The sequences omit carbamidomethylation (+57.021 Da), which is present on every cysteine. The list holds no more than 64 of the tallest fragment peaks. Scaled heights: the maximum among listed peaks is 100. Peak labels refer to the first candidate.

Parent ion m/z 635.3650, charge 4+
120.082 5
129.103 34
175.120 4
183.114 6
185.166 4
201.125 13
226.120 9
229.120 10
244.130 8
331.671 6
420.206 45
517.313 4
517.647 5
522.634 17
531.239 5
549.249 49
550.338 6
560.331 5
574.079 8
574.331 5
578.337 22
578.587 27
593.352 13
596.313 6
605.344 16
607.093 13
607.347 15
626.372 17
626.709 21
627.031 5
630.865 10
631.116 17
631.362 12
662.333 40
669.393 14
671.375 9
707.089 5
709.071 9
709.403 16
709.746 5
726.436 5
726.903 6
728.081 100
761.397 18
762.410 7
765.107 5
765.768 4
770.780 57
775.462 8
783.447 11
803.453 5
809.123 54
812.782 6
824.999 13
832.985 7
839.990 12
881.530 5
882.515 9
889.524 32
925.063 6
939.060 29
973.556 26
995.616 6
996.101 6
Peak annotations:
y1 +R: 175.120
y4 +GMG: 420.206
y5 +E: 549.249
y6 +I: 662.333
y6^2: 331.671
y7 +V: 761.397
y9 +LV: 973.556
y19^3: 671.375
y20^3 +L: 709.071
y21^3 +G: 728.081
y22^3 +K: 770.780
y22^4: 578.337
y23^3 +D: 809.123
y23^4: 607.093
b2 +LD: 229.120
b7: 669.393
b15^2: 783.447
b15^3: 522.634
b16^2 +L: 839.990
b16^3: 560.331
b17^2 +V: 889.524
b17^3: 593.352
b18^2 +V: 939.060
b18^3: 626.372
b20^3 +IE: 707.089
y5-H2O: 531.239
a2: 201.125
parent-H2O^4: 630.865
int. DK: 244.130
y22^4 13C: 578.587
y23^4 13C: 607.347
b18^3 13C: 626.709
parent-H2O^4 13C: 631.116
parent-H2O^4 13C2: 631.362
y20^3 13C: 709.403
Candidate: LDKGLAALVRERGADLVVIEGMGR
Probability correct: 99%
Mods: none | Formula: C109H192N34O33S | Calculated monoisotopic mass: 2537.4112 Da | Share of listed intensity explained: 78% | Bonds covered: 13 of 23 | Taxon: Homo sapiens | Observed mass: 2537.431 Da | Order not shown by the fragments: L8-D15, G21-G23

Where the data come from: The sample was obtained from Homo sapiens. Proteins were cut into peptides with trypsin. Frag. method: HCD.